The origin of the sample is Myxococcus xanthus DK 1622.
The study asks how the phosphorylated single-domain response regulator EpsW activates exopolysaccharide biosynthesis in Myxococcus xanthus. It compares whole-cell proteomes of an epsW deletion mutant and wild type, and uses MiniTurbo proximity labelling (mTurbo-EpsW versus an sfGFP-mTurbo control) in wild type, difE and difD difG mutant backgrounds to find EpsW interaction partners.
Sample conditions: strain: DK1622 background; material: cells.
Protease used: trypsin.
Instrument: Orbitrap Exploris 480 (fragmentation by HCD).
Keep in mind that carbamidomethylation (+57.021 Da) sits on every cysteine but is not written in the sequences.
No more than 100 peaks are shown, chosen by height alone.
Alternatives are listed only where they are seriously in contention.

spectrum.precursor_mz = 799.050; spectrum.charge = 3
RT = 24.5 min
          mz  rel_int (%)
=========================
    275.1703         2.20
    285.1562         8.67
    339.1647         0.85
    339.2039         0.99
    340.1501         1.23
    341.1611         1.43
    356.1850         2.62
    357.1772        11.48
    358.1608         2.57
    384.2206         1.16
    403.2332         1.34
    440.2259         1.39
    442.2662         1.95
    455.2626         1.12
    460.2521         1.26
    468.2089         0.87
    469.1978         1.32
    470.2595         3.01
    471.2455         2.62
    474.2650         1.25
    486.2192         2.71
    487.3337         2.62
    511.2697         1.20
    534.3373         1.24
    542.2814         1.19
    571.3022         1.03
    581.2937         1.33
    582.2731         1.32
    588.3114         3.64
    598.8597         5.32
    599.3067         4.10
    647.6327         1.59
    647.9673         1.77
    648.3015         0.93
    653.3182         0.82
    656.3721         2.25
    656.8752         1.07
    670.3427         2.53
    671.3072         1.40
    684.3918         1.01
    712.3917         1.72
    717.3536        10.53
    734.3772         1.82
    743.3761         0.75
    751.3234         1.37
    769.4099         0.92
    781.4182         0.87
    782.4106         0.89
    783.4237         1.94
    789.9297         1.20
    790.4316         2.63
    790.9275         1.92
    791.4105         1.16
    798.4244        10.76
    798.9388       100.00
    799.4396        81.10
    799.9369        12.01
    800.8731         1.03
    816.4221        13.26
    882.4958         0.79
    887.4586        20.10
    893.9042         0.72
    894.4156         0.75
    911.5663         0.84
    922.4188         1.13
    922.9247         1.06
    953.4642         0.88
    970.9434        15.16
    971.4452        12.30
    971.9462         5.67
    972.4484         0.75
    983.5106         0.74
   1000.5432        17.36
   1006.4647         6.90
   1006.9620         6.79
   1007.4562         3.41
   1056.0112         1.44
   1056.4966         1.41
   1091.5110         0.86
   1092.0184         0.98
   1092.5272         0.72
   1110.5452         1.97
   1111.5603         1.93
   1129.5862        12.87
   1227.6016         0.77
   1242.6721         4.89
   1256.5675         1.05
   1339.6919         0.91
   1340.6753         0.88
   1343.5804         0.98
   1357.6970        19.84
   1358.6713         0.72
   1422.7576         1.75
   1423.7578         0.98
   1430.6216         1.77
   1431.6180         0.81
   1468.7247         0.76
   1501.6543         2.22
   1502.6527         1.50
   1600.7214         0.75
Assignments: 460.2521 [y4]; 953.4642 [y8]; 1256.5675 [y11]; 1343.5804 [y12]; 1430.6216 [y13]; 1501.6543 [y14]; 751.3234 [y14++]; 1600.7214 [y15]; 800.8731 [y15++]; 893.9042 [y16++]; 922.4188 [y17++]; 970.9434 [y18++]; 1006.4647 [y19++]; 1056.0112 [y20++]; 1091.5110 [y21++]; 285.1562 [b3]; 384.2206 [b4]; 455.2626 [b5]; 339.2039 [int(AVAP)]; 341.1611 [int(PGW)]; 440.2259 [int(PGWV)]; 511.2697 [int(PGWVA)]; 922.9247 [y17++ isotope]; 971.4452 [y18++ isotope]; 971.9462 [y18++ 2nd isotope]; 972.4484 [y18++ 3rd isotope]; 1006.9620 [y19++ isotope]; 1007.4562 [y19++ 2nd isotope]; 1092.0184 [y21++ isotope]; 1092.5272 [y21++ 2nd isotope]; 1431.6180 [y13 isotope]; 1502.6527 [y14 isotope]
Best match: VNAVAPGWVASSGMDSYKDEGVR
Conf.: 0.99
Other candidates: -
Mods: none
Explained intensity: 18%
Bond coverage: 13 of 22
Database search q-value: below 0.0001
Species: Myxococcus xanthus
Observed mass: 2394.128 Da
Residues whose order the peaks leave open: V1-N2, G13-D15, S16-D19, E20-R23
Looks chimeric with: IQDLELAVENAQGAK [z=2] - 275.1703 [y3]; 357.1772 [b3]; 403.2332 [y4]; 470.2595 [b4]; 474.2650 [y5]; 588.3114 [y6]; 599.3067 [b5]; 712.3917 [b6]; 717.3536 [y7]; 783.4237 [b7]; 816.4221 [y8]; 882.4958 [b8]; 887.4586 [y9]; 1000.5432 [y10]; 1129.5862 [y11]; 1242.6721 [y12]; 1357.6970 [y13]